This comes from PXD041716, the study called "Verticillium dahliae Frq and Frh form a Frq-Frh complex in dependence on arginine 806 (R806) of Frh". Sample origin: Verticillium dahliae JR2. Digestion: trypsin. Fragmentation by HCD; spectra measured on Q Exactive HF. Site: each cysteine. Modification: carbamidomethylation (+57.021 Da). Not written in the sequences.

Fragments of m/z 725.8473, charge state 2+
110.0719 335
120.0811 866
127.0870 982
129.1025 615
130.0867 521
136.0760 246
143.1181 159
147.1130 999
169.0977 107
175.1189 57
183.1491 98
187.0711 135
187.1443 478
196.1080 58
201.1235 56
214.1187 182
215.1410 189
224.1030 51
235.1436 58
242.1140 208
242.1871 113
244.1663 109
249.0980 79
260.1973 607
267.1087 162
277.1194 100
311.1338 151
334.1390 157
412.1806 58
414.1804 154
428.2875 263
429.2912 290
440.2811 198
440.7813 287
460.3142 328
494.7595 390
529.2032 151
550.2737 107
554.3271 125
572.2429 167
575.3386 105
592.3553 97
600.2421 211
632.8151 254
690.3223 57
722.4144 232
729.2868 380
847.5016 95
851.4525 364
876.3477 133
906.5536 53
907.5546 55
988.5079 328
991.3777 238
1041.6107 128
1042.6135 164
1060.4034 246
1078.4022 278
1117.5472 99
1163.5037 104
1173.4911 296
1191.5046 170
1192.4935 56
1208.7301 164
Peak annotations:
147.1130,y1
120.0811,Imm-F
129.1025,y1-18
260.1973,y2
130.0867,y1-17
494.7595,y8^2
729.2868,b6
851.4525,y7
110.0719,Imm-H
988.5079,y8
460.3142,y4
1173.4911,b10-18
1078.4022,b9
632.8151,y10^2
1060.4034,b9-18
991.3777,b8
722.4144,y6
600.2421,b5
1191.5046,b10
572.2429,a5
267.1087,internal EH
334.1390,b3
414.1804,internal FEH
529.2032,internal DFEH
187.0711,b2
876.3477,b7
242.1871,y2-18
550.2737,y9-18^2
575.3386,y5
1163.5037,a10
277.1194,internal FE
1117.5472,y9
249.0980,internal EH-18
690.3223,y11^2
201.1235,internal SL
Proposed peptide: ADFEHEFDSLLK
Certainty: 99%
Also possible: none found
Modifications: none
Molecular formula: C66H95N15O22
Monoisotopic mass: 1449.6776 Da
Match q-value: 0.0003
Neutral mass: 1449.680 Da